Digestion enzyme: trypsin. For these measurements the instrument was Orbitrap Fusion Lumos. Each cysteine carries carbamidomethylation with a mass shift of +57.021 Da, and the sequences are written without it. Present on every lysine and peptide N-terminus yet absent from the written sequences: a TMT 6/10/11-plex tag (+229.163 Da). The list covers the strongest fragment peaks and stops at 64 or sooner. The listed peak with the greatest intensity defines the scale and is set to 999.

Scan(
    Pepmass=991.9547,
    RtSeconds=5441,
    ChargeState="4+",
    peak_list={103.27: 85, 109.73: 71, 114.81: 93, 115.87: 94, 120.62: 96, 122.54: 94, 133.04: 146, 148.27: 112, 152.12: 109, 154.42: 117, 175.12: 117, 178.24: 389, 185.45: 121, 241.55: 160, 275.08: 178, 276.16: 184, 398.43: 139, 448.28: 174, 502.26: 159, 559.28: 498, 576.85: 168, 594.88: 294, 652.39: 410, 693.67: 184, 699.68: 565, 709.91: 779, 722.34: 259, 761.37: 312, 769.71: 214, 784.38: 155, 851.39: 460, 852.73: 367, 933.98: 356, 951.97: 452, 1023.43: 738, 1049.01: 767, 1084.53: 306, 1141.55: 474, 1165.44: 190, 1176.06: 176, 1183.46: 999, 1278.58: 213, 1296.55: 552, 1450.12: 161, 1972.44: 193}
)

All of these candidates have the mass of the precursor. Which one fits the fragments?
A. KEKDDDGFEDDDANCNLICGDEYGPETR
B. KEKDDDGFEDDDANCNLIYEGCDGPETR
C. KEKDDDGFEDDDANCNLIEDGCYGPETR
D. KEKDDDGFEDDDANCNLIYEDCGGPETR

Selected: A, KEKDDDGFEDDDANCNLICGDEYGPETR. A count of matched b and y ions gives 20 for A, 17 for B, 18 for C and 17 for D.

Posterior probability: 99%
Fragment annotation: C(cam) immonium = 133.04, y1+ = 175.12, internal NC = 275.08, y2+ = 276.16, y4+ = 502.26, y5+ = 559.28, b4++ = 594.88, b5++ = 652.39, b12+++ = 699.68, b6++ = 709.91, y6+ = 722.34, b14+++ = 761.37, y7+ = 851.39, b16+++ = 852.73, b10++ = 933.98, y9+ = 1023.43, b12++ = 1049.01, b13++ = 1084.53, b14++ = 1141.55, y10+ = 1183.46, b16++ = 1278.58, y11+ = 1296.55